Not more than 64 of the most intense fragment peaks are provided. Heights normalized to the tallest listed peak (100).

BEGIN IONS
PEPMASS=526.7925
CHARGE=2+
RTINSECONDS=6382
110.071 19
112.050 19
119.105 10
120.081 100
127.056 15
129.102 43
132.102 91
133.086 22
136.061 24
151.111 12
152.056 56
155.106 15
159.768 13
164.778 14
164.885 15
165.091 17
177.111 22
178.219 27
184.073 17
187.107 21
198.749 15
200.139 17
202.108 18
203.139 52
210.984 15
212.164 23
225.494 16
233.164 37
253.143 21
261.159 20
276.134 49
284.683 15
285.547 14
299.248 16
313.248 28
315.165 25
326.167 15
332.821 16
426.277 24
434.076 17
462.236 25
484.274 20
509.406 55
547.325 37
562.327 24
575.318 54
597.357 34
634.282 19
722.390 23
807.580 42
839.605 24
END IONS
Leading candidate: FLSNIFQAL (confidence 0.99)
Modifications: none | Calculated mass: 1051.5702 Da | Error: +0.2 ppm | Share of listed intensity explained: 34% | Bond coverage: 6 of 8 | Measured neutral mass: 1051.570 Da | Stretches of unproven order: F1-L2, S3-N4
Annotated peaks: y1 at 132.102, y2 at 203.139, b2 at 261.159, b4 at 462.236, b5 at 575.318, b6 at 722.390, a2 at 233.164, a5 at 547.325, internal LSN at 315.165, imm. F at 120.081

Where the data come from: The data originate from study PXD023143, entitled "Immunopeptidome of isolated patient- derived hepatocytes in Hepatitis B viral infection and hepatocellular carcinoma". Sampled organism(s): Homo sapiens. Conditions of this sample: extract: HLA-I bound peptides (immunoprecipitation). Note that the peptides were measured with no protease digestion. The instrument was Orbitrap Fusion Lumos, and the fragmentation method was HCD.